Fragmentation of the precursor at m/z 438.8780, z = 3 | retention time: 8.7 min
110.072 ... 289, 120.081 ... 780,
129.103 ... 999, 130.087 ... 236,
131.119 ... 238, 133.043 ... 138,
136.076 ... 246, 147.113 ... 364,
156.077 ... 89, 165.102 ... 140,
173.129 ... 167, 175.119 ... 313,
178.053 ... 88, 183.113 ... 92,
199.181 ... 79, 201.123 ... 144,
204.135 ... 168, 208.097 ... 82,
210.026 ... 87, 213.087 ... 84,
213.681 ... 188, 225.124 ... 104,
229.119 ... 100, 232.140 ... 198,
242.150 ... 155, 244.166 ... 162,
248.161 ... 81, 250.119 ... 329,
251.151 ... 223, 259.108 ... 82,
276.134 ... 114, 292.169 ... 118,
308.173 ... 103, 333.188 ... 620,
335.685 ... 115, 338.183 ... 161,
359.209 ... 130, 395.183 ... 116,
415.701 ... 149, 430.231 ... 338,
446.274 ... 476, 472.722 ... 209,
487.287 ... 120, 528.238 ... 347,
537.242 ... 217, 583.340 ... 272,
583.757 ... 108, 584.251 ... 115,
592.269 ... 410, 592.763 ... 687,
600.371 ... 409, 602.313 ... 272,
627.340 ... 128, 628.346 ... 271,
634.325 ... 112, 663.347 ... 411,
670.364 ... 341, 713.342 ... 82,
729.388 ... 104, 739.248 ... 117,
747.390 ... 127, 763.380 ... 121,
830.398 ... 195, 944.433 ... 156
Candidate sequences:
1. IQENC[+57.0215]SHITGR (99%)
Mods: carbamidomethylation on C5 | Calculated monoisotopic mass: 1313.6146 Da | Error: -1.9 ppm | Explained intensity: 38% | Cleavages seen: 9 of 10 | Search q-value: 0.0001 | From protein: NOC2-like nucleolar-associated transcriptional repressor (noc2l, F1QFC4) | Species: Danio rerio | Observed mass: 1313.612 Da | Residues whose order the peaks leave open: I1-Q2
Peaks accounted for: 110.072 imm H; 133.043 imm C(cam); 175.119 y1; 225.124 b2-NH3; 232.140 y2; 242.150 b2; 292.169 y5++; 333.188 y3; 335.685 y6++; 338.183 int SHI; 415.701 y7++; 446.274 y4; 472.722 y8++; 528.238 y9-H2O++; 537.242 y9++; 592.269 y10-H2O++; 592.763 y10-NH3++; 670.364 y6; 830.398 y7; 944.433 y8

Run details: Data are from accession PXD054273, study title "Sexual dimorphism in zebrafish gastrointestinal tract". Sample species: Danio rerio. Conditions of this sample: material: gastrointestinal tract. For digestion, trypsin was used. Fragmentation: HCD; instrument: Q Exactive HF.